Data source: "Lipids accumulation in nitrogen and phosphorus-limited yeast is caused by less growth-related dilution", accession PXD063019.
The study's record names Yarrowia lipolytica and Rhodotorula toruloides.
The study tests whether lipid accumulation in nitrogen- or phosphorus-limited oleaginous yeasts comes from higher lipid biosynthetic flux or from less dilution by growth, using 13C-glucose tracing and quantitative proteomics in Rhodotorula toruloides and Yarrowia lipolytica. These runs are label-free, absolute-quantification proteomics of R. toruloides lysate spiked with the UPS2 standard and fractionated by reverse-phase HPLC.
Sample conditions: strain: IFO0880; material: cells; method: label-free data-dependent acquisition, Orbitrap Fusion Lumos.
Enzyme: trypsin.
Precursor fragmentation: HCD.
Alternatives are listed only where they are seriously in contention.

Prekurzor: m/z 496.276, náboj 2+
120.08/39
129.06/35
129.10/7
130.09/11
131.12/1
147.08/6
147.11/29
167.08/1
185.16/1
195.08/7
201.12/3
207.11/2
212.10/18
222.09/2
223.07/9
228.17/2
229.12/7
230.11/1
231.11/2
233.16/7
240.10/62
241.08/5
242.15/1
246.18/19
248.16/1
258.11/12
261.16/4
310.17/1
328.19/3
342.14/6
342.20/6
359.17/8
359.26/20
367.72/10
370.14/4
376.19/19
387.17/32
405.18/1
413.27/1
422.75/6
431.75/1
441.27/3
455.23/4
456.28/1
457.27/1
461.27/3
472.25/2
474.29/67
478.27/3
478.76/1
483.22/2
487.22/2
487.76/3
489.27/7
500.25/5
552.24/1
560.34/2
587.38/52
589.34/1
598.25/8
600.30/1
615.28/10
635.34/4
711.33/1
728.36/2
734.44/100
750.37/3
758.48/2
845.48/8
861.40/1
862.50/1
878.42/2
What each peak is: 120.08 is immonium F; 129.10 is y1-H2O; 130.09 is y1-NH3; 147.11 is y1; 201.12 is int LD-CO; 228.17 is y2-H2O; 229.12 is int LD; 230.11 is a2; 233.16 is int FL-CO; 240.10 is b2-H2O; 241.08 is b2-NH3; 246.18 is y2; 258.11 is b2; 261.16 is int FL; 328.19 is int DLV; 342.20 is int LDL; 359.26 is y3; 367.72 is y6^2; 376.19 is int FLD; 387.17 is b3-H2O; 405.18 is b3; 422.75 is y7-H2O^2; 431.75 is y7^2; 441.27 is int LDLV; 456.28 is y4-H2O; 457.27 is y4-NH3; 474.29 is y4; 487.76 is precursor-NH3^2; 489.27 is int FLDL; 500.25 is b4-H2O; 587.38 is y5; 615.28 is b5-H2O; 728.36 is b6-H2O; 734.44 is y6; 845.48 is y7-NH3; 862.50 is y7
Candidates:
1. EQFLDLVK - 99%
Modified residues: none
Chemical formula: C46H74N10O14
Calculated mass: 990.5386 Da
Intensity explained: 78%
Cleavages seen: 7 of 7
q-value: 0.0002
Observed mass: 990.537 Da
Stretches of unproven order: none